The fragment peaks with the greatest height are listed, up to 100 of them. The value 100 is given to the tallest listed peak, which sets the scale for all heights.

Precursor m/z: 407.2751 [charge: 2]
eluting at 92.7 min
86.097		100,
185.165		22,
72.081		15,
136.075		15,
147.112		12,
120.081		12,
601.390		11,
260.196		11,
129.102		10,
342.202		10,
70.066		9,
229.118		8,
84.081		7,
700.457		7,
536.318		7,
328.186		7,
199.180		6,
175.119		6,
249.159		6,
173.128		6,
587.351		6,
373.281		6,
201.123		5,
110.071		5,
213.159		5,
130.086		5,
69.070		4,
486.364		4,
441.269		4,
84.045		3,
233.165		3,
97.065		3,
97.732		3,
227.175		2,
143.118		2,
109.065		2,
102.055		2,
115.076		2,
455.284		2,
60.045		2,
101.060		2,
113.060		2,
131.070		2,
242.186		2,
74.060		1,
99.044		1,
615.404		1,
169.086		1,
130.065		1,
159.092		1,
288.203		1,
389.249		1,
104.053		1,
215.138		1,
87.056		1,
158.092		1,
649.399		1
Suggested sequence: IVDILLK
Confidence: 0.99
Precursor error: -1.8 ppm
Share of listed intensity explained: 69%
Cleavages seen: 6 of 6
Species: Mus musculus
Neutral mass: 812.536 Da
Order taken from the database: none
Fragment assignments:
  72.08 Imm-V
  84.08 Imm-K-NH3
  86.10 Imm-L/I
  129.10 y1-H2O
  130.09 y1-NH3
  147.11 y1
  185.17 a2
  199.18 int. IL-CO
  201.12 int. DI-CO
  213.16 b2
  227.18 int. IL
  229.12 int. DI
  242.19 y2-H2O
  260.20 y2
  328.19 b3
  342.20 int. DIL
  373.28 y3
  441.27 b4
  455.28 int. DILL
  486.36 y4
  601.39 y5
  700.46 y6

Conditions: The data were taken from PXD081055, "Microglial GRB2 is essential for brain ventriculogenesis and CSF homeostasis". Sampled organism(s): Mus musculus. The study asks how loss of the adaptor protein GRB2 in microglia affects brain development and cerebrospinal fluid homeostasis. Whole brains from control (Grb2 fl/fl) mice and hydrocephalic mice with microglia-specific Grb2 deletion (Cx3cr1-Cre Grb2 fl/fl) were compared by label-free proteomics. Sample conditions: material: whole brain; genotype: microglia-specific Grb2 knockout (Cx3cr1-Cre Grb2 fl/fl); health: hydrocephalus. Enzyme used for proteolysis: trypsin. Acquisition: HCD on Q Exactive Plus.